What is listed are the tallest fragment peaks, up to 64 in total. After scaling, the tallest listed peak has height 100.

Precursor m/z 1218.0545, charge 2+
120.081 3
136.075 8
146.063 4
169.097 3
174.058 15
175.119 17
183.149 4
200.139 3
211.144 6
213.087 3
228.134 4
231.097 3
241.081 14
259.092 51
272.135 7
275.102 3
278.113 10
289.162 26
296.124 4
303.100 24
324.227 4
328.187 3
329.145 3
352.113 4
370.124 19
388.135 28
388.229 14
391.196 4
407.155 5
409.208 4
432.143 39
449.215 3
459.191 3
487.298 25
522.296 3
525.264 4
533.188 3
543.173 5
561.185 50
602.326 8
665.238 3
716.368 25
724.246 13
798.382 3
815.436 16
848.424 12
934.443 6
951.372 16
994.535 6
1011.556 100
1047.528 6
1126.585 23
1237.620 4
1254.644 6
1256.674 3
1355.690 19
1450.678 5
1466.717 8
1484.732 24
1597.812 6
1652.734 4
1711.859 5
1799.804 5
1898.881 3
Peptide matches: {"[Acetyl]-MEEEYNIETQDPVVNDVVNR": 0.99}
PTMs: acetylation on the N-terminus
Molecular formula: C102H159N27O40S
Monoisotopic mass: 2434.0958 Da
Precursor mass error: -0.6 ppm
Explained intensity: 88%
Backbone bonds with an ion: 18 of 19
Measured neutral mass: 2434.094 Da
Order not fixed by the main ion series: P12-V13
Marked peaks:
y1 +R 175.119
y2 +N 289.162
y3 +V 388.229
y4 +V 487.298
y5 +D 602.326
y6 +N 716.368
y7 +V 815.436
y9 +PV 1011.556
y10 +D 1126.585
y11 +Q 1254.644
y12 +T 1355.690
y13 +E 1484.732
y14 +I 1597.812
y15 +N 1711.859
b1 +[Acetyl]-M 174.058
b2 +E 303.100
b3 +E 432.143
b4 +E 561.185
b5 +Y 724.246
b7 +NI 951.372
y2-NH3 272.135
y9-NH3 994.535
y11-NH3 1237.620
y13-H2O 1466.717
b4-H2O 543.173
a1 146.063
a2 275.102
a4 533.188
NI-CO internal 200.139
DP internal 213.087
NI internal 228.134
ET internal 231.097
EE-H2O internal 241.081
EE internal 259.092
YN internal 278.113
VND internal 329.145
EEE-H2O internal 370.124
EEE internal 388.135
YNI internal 391.196
EYN internal 407.155
PVVND internal 525.264
imm(Y) 136.075

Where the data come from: Species in the dataset: Spodoptera frugiperda and Trichoplusia ni. enzyme=trypsin. The peak lists were processed by MaxQuant, which moves fragments of known charge to their 1+ m/z.